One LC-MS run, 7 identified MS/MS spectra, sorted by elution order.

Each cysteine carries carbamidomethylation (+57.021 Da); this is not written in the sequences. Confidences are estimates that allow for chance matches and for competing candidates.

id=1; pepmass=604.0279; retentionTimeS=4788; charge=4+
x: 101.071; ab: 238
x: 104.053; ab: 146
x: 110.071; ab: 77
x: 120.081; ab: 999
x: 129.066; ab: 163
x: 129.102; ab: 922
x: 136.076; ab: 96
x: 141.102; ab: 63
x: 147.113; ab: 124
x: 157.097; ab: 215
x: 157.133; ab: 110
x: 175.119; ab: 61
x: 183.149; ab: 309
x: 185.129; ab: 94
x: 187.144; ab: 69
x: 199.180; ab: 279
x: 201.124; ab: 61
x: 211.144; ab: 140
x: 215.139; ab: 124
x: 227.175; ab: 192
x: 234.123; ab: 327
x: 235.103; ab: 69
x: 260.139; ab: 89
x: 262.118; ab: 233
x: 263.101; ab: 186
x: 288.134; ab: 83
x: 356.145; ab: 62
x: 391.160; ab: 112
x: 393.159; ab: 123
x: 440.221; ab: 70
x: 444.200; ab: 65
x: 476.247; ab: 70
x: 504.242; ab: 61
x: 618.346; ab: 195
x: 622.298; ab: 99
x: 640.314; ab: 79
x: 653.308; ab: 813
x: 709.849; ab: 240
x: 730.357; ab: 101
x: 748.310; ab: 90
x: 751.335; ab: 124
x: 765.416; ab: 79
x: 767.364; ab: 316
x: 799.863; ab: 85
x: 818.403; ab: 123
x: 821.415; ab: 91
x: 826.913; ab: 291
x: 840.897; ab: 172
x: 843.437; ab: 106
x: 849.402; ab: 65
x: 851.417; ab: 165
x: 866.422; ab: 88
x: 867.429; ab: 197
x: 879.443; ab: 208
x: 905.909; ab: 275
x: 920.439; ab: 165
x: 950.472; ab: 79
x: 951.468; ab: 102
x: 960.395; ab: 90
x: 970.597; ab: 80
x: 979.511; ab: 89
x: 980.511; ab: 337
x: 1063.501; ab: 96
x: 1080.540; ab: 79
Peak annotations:
m/z 147.113: y1 +K
m/z 444.200: y3 +HC
m/z 640.314: y5 +PV
m/z 851.417: y7 +PN
m/z 1063.501: y9 +PD
m/z 799.863: y14^2
m/z 905.909: y16^2 +PD
m/z 262.118: b2 +NF
m/z 393.159: b3 +M
m/z 129.102: y1-18
m/z 234.123: a2
m/z 104.053: immonium M
m/z 110.071: immonium H
m/z 120.081: immonium F
Interpretation: NFMPLPDFGGHHPDPNPVHCK (confidence 90%)
Calculated mass: 2412.0892 Da
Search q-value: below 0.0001
Likely interfering peptide: GAFDLPEEAKESASAMR/3 at m/z 603.62, with b2 129.066, y1 175.119, b4 391.160, b5 504.242, y6 622.298, y7 751.335, y9 950.472

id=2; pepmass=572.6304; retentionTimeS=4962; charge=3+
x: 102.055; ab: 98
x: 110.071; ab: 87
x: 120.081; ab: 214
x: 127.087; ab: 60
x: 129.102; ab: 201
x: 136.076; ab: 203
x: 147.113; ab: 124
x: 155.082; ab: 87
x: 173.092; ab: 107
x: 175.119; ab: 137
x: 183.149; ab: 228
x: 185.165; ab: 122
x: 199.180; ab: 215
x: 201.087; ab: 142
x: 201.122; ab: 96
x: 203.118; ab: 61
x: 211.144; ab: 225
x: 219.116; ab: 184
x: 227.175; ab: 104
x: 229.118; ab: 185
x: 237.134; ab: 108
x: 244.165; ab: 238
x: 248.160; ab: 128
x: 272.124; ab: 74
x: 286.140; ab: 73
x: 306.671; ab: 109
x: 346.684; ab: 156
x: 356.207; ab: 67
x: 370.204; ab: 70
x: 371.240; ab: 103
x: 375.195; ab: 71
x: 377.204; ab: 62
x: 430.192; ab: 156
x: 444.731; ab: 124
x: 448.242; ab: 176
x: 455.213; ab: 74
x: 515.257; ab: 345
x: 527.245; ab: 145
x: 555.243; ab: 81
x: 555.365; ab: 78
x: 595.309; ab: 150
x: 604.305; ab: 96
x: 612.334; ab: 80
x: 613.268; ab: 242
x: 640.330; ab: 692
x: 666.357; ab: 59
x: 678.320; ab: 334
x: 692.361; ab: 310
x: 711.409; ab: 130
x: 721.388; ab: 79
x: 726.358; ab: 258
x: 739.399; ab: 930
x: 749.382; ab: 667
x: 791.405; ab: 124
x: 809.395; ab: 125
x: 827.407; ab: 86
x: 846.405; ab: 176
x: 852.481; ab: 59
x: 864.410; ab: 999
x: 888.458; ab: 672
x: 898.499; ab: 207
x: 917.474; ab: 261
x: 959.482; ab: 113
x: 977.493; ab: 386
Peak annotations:
m/z 147.113: y1 +K
m/z 248.160: y2 +T
m/z 377.204: y3 +E
m/z 448.242: y4 +A
m/z 595.309: y5 +F
m/z 692.361: y6 +P
m/z 346.684: y6^2
m/z 749.382: y7 +G
m/z 375.195: y7^2
m/z 864.410: y8 +D
m/z 977.493: y9 +I
m/z 430.192: b4
m/z 527.245: b5 +P
m/z 640.330: b6 +L
m/z 739.399: b7 +V
m/z 370.204: b7^2
m/z 852.481: b8 +I
m/z 129.102: y1-18
m/z 846.405: y8-18
m/z 959.482: y9-18
m/z 721.388: b7-18
m/z 726.358: b14-17^2
m/z 612.334: a6
m/z 711.409: a7
m/z 127.087: int GP-28
m/z 155.082: int GP
m/z 173.092: int AE-28
m/z 183.149: int PL-28
m/z 201.087: int AE
m/z 201.122: int ID-28
m/z 211.144: int PL
m/z 229.118: int ID
m/z 286.140: int IDG
m/z 455.213: int DEPL
m/z 102.055: immonium E
m/z 120.081: immonium F
Interpretation: GKDEPLVIDGPFAETK (confidence 99%)
Calculated mass: 1714.8778 Da
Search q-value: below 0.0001
Likely interfering peptide: VHFDNLTPLYPNER/3 at m/z 572.29, with y1 175.119, b2 237.134, y4 515.257, y5 678.320, y6 791.405, b7 827.407, y7 888.458

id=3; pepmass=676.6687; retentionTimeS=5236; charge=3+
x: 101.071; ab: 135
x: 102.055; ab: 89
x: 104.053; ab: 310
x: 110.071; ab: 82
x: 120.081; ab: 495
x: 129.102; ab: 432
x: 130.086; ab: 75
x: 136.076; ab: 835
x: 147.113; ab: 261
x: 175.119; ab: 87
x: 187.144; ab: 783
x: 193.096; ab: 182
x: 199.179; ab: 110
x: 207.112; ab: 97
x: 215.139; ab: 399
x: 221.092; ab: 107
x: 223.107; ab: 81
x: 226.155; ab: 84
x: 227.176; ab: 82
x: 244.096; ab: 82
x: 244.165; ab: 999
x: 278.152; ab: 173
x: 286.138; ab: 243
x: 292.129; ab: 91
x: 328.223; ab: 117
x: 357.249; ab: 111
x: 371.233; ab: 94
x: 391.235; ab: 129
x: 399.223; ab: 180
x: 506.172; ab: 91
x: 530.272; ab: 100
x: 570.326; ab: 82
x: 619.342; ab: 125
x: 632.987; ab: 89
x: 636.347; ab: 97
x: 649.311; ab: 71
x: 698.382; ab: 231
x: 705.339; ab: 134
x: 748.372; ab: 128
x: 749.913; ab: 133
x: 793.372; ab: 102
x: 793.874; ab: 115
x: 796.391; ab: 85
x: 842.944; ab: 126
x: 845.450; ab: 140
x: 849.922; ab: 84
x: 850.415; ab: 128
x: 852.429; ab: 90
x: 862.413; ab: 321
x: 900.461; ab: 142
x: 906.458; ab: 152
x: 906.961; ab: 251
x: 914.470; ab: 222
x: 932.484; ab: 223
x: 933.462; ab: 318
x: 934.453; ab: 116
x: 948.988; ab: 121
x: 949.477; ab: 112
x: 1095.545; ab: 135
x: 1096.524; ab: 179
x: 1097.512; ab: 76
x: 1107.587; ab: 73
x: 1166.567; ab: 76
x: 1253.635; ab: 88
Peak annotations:
m/z 147.113: y1 +K
m/z 244.165: y2 +P
m/z 357.249: y3 +I
m/z 748.372: y6 +EMM
m/z 862.413: y7 +N
m/z 1096.524: y9 +YA
m/z 570.326: b5
m/z 698.382: b6 +Q
m/z 845.450: b7 +F
m/z 932.484: b8 +S
m/z 1095.545: b9 +Y
m/z 705.339: b12^2 +ANE
m/z 129.102: y1-18
m/z 130.086: y1-17
m/z 226.155: y2-18
m/z 914.470: b8-18
m/z 506.172: int NEMM
m/z 101.071: immonium Q
m/z 102.055: immonium E
m/z 104.053: immonium M
m/z 120.081: immonium F
m/z 136.076: immonium Y
Interpretation: KALQEQFSYANEMMIPK (confidence 99%)
Calculated mass: 2026.9856 Da
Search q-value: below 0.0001

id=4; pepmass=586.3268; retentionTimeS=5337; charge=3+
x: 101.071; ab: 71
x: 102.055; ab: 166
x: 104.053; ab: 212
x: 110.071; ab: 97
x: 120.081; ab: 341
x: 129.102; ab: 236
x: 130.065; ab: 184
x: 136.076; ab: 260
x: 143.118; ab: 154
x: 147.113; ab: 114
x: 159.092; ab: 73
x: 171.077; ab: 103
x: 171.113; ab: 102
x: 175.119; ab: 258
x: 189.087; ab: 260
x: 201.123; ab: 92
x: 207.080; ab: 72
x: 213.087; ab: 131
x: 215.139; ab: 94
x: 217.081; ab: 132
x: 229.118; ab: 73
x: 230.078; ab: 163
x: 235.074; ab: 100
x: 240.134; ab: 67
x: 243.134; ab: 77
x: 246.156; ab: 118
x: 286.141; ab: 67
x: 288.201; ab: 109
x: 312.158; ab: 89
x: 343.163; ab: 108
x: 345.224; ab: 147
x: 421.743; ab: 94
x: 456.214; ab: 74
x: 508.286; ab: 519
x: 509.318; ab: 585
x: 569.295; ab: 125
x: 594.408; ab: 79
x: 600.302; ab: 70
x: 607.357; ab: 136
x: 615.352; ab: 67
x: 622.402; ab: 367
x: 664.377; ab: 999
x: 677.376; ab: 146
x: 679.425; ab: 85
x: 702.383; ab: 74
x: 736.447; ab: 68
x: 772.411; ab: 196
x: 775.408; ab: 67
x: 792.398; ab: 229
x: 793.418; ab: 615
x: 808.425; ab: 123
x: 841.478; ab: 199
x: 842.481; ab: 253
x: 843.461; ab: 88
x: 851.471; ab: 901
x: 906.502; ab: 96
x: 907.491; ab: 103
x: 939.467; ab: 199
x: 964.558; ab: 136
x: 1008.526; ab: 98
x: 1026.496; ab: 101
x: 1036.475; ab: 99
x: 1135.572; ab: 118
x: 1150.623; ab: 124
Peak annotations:
m/z 175.119: y1 +R
m/z 246.156: y2 +A
m/z 345.224: y3 +V
m/z 508.286: y4 +Y
m/z 607.357: y5 +V
m/z 664.377: y6 +G
m/z 793.418: y7 +E
m/z 906.502: y8 +L
m/z 1135.572: y11 +GGD
m/z 509.318: b5
m/z 622.402: b6 +I
m/z 679.425: b7 +G
m/z 736.447: b8 +G
m/z 851.471: b9 +D
m/z 964.558: b10 +L
m/z 1150.623: b12 +EG
m/z 775.408: y7-18
m/z 594.408: a6
m/z 143.118: int IG-28
m/z 171.113: int IG
m/z 201.123: int DL-28
m/z 215.139: int LE-28
m/z 229.118: int DL
m/z 230.078: int GGD
m/z 240.134: int PAA
m/z 243.134: int LE
m/z 286.141: int GDL
m/z 343.163: int IGGD
m/z 102.055: immonium E
m/z 136.076: immonium Y
Interpretation: RLPAAIGGDLEGVYVAR (confidence 99%)
Calculated mass: 1755.9632 Da
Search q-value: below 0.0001

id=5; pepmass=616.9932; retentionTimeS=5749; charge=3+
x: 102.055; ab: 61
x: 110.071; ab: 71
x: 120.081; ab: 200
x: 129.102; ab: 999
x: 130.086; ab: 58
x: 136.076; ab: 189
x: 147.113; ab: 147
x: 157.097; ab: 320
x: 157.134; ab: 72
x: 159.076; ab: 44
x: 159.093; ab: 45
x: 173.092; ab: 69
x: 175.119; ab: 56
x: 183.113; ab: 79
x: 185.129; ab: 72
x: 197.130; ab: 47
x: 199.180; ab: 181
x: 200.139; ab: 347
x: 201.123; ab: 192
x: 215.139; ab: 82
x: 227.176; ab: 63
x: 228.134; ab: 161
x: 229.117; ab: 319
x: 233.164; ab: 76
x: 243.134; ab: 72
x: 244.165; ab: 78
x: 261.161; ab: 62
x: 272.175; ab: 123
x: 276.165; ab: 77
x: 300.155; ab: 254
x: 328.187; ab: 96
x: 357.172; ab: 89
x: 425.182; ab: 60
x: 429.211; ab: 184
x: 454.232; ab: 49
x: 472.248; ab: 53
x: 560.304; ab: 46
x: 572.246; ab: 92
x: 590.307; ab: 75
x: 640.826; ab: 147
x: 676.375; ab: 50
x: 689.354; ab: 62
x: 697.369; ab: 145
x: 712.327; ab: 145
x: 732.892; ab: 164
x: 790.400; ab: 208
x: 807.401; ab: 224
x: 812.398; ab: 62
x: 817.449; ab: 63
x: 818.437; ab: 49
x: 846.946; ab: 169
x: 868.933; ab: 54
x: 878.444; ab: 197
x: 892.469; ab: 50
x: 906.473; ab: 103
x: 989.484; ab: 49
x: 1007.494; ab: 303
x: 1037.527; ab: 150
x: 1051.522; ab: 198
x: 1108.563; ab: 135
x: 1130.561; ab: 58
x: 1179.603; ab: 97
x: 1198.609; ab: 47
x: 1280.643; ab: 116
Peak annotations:
m/z 147.113: y1 +K
m/z 560.304: y5
m/z 689.354: y6 +E
m/z 817.449: y7 +K
m/z 1037.527: y9 +GY
m/z 1108.563: y10 +A
m/z 1179.603: y11 +A
m/z 590.307: y11^2
m/z 1280.643: y12 +T
m/z 640.826: y12^2
m/z 697.369: y13^2 +L
m/z 732.892: y14^2 +A
m/z 790.400: y15^2 +D
m/z 846.946: y16^2 +L
m/z 157.097: b2 +GV
m/z 130.086: y1-17
m/z 129.102: a2
m/z 300.155: int LDA
m/z 328.187: int VLD
m/z 102.055: immonium E
m/z 136.076: immonium Y
Interpretation: GVLDALTAAGYKEGENLK (confidence 99%)
Calculated mass: 1847.9629 Da
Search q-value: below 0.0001

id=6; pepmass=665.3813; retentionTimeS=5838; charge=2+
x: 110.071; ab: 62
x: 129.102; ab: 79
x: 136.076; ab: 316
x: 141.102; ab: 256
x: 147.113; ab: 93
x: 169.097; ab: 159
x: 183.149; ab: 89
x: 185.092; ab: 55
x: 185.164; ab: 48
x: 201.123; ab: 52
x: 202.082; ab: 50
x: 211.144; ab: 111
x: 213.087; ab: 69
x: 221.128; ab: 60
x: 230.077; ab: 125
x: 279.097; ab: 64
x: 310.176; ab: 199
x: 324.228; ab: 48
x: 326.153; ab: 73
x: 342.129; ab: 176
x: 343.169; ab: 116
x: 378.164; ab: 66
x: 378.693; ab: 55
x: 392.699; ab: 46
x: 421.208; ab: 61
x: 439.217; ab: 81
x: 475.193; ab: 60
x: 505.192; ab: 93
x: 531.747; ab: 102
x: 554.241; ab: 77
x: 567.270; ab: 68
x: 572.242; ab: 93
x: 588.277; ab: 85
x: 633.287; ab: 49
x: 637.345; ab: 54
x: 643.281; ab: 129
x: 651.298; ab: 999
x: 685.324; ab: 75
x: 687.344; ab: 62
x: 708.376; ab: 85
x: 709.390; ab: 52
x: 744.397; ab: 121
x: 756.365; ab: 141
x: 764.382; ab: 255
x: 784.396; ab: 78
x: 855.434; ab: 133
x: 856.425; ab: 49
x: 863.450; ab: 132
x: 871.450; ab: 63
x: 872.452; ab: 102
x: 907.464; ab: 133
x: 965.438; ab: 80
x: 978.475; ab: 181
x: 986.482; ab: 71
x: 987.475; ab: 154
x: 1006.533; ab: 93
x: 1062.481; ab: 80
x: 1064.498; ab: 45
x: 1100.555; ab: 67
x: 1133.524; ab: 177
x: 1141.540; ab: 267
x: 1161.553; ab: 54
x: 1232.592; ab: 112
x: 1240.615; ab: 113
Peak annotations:
m/z 744.397: y6
m/z 907.464: y7 +Y
m/z 1006.533: y8 +V
m/z 211.144: b2 +LP
m/z 324.228: b3 +I
m/z 183.149: a2
m/z 136.076: immonium Y
Interpretation: LPIVYIVENNR (confidence 90%)
Calculated mass: 1328.7452 Da
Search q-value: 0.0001
Likely interfering peptide: APSYSHLVYDVLPDEYK/3 at m/z 665.99, with y1 147.113, b2 169.097, y2 310.176, y3 439.217, b6 643.281, y5 651.298, b7 756.365, y6 764.382, b8 855.434, y7 863.450, y8 978.475, b10 1133.524, y9 1141.540, b11 1232.592, y10 1240.615

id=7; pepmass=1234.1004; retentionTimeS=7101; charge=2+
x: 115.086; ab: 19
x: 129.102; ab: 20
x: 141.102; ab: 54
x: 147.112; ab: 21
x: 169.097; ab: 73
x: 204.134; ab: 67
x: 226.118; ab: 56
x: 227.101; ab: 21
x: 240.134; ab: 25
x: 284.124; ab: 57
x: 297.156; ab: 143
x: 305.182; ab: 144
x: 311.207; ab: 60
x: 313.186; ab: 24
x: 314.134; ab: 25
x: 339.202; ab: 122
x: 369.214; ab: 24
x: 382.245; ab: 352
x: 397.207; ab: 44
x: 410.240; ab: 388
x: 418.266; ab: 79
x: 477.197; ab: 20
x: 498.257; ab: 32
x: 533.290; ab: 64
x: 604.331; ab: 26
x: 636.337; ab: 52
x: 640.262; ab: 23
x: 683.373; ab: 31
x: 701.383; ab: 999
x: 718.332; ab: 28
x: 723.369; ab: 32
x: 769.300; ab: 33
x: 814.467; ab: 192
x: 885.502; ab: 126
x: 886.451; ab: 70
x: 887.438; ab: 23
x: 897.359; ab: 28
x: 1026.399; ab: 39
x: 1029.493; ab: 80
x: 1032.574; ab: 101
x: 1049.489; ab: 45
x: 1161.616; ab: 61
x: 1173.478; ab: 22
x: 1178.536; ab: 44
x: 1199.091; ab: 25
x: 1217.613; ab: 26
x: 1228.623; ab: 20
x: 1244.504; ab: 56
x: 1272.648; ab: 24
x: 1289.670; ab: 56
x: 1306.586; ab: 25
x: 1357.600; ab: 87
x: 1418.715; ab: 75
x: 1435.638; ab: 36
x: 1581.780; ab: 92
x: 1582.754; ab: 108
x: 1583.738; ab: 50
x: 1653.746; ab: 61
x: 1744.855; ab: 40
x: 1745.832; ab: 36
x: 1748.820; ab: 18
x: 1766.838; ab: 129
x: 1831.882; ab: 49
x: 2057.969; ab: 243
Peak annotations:
m/z 147.112: y1 +K
m/z 204.134: y2 +G
m/z 305.182: y3 +T
m/z 418.266: y4 +I
m/z 533.290: y5 +D
m/z 604.331: y6 +A
m/z 701.383: y7 +P
m/z 814.467: y8 +L
m/z 885.502: y9 +A
m/z 1032.574: y10 +F
m/z 1161.616: y11 +E
m/z 1289.670: y12 +Q
m/z 1418.715: y13 +E
m/z 1581.780: y14 +Y
m/z 1744.855: y15 +Y
m/z 1831.882: y16 +S
m/z 2057.969: y18 +PE
m/z 1029.493: y18^2
m/z 169.097: b2 +AP
m/z 240.134: b3 +A
m/z 297.156: b4 +G
m/z 410.240: b5 +L
m/z 636.337: b7 +PE
m/z 723.369: b8 +S
m/z 1049.489: b10 +YY
m/z 1178.536: b11 +E
m/z 1306.586: b12 +Q
m/z 1435.638: b13 +E
m/z 1653.746: b15 +FA
m/z 1766.838: b16 +L
m/z 129.102: y1-18
m/z 683.373: y7-18
m/z 1272.648: y12-17
m/z 1748.820: b16-18
m/z 141.102: a2
m/z 382.245: a5
m/z 226.118: int PAG
m/z 227.101: int PE
m/z 284.124: int PAD
m/z 314.134: int PES
m/z 339.202: int PAGL
m/z 397.207: int GLPE
m/z 477.197: int PESY
m/z 498.257: int PADIT
m/z 640.262: int PESYY
m/z 769.300: int PESYYE
Interpretation: APAGLPESYYEQEFALPADITGK (confidence 99%)
Calculated mass: 2466.1955 Da
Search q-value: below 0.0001

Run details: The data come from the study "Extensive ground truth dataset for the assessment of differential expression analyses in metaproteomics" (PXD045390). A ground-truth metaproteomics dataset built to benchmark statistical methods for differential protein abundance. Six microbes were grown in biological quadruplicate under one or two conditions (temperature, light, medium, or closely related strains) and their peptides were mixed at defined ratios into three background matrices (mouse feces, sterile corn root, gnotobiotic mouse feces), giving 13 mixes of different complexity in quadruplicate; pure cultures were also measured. Enzyme: trypsin. Acquisition details: instrument Orbitrap Exploris 480, fragmentation HCD.